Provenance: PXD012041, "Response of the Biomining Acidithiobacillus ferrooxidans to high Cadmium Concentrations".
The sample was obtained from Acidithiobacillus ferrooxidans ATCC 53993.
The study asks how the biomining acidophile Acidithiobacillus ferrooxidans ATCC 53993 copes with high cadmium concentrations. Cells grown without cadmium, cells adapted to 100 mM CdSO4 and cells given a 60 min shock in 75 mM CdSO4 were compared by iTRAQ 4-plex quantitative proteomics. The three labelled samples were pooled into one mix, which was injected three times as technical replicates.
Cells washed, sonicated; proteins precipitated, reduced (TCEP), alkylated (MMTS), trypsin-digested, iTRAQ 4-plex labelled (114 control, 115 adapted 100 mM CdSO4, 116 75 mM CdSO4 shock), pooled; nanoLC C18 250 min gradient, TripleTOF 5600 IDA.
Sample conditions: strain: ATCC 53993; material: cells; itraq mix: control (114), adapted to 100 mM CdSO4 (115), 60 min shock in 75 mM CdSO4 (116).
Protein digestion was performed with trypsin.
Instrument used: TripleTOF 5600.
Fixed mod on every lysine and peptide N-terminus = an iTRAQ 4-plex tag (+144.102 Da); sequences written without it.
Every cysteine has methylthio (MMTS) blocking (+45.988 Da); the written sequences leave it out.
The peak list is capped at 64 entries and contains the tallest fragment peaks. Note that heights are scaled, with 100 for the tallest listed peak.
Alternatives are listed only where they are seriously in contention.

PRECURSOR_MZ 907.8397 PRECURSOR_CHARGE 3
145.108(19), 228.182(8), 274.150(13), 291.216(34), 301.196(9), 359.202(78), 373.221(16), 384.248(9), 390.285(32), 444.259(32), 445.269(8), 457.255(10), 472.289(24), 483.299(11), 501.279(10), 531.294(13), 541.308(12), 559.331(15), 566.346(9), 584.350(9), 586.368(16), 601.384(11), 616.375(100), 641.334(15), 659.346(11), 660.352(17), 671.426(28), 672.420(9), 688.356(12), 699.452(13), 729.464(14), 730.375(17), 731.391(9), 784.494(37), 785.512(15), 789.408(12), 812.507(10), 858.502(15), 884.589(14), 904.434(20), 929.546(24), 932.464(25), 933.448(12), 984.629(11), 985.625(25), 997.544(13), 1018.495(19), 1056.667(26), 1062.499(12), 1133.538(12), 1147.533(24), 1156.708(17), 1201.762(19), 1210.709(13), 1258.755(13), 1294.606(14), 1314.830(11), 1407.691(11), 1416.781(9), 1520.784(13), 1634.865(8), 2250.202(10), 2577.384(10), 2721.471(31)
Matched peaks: 616.375 [y(4)] | 359.202 [b(2)] | 291.216 [y(1)] | 390.285 [y(2)] | 929.546 [y(7)] | 1147.533 [b(9)] | 472.289 [b(3)] | 904.434 [b(7)] | 1201.762 [y(8)] | 1018.495 [b(8)] | 586.368 [internal IKAE] | 858.502 [y(6)] | 559.331 [b(4)] | 1294.606 [b(10)] | 729.464 [y(5)] | 1520.784 [b(12)] | 688.356 [b(5)] | 789.408 [b(6)] | 541.308 [b(4)-H2O] | 1314.830 [y(9)] | 601.384 [y(8)^2] | 1407.691 [b(11)] | 2250.202 [y(17)]
Candidate: VDISETDNEFLIKAEIPEVK, high
Modifications: only the fixed ones; Formula: C114[13C]9H201N26[15N]3O39; Calculated monoisotopic mass: 2720.4849 Da; Precursor mass error: +4.5 ppm; Explained intensity: 47%; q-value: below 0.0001; Source protein: Hsp20/alpha crystallin family protein (DN052_15375, A0A2W1KDV3); Position in protein: 42-61; Taxon: Acidithiobacillus ferrooxidans; Measured neutral mass: 2720.497 Da